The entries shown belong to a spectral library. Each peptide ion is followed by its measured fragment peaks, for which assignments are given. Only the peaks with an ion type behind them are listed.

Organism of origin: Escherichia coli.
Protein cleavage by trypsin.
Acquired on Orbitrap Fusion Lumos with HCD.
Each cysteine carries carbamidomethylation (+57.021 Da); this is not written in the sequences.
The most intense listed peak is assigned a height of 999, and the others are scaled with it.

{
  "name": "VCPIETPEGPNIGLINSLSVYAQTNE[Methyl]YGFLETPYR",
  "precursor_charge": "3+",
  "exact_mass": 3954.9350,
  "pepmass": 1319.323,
  "Mz": [175.119,260.107,340.188,435.236,441.235,470.245,536.284,599.287,608.306,665.327,682.325,700.335,778.412,925.480,926.431,933.441,982.501,983.453,1145.565,1288.625,1307.634,1313.652,1325.166,1402.667,1477.740,1503.715,1590.816,1614.755,1620.310,1628.816,1629.317,1631.774,1702.813,1865.876,1904.984,1964.946],
  "i": [87,155,180,999,138,124,914,254,96,381,122,504,513,184,168,61,637,84,402,177,344,277,53,295,133,336,171,51,92,97,300,223,287,251,80,49],
  "label": ["y1","b2","PIE internal","y3","PIET internal","b4","y4","b5","PEGPNI internal","y5","b6-H2O","b6","y6","y7","b8","y15^2","y8","b9","y9","y10","b12","prec-NH3^3","y23^2","y11","b14","y12","b15","y13-NH3","y29-NH3^2","y29^2","y29^2+i","y13","y14","y15","b18","y16"]
}
ID confidence: 0.90

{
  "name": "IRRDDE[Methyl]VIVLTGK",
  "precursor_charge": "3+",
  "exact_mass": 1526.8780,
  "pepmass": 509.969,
  "Mz": [186.124,204.135,271.165,305.183,328.678,400.208,418.267,449.742,503.965,504.299,506.284,517.336,555.819,612.361,630.421,653.880,662.885,682.390,691.395,782.382,872.547,881.450,987.574],
  "i": [84,251,257,133,999,89,89,146,139,161,377,62,552,444,104,139,181,91,282,56,337,53,51],
  "label": ["y2-H2O","y2","b4^2","y3","b5^2","b6^2","y4","b7^2","prec-H2O^3","prec-H2O^3+i","b8^2","y5","b9^2","b10^2","y6","b11-H2O^2","b11^2","b12-H2O^2","b12^2","b6-NH3","y8","b7-NH3","y9"]
}
ID confidence: 0.90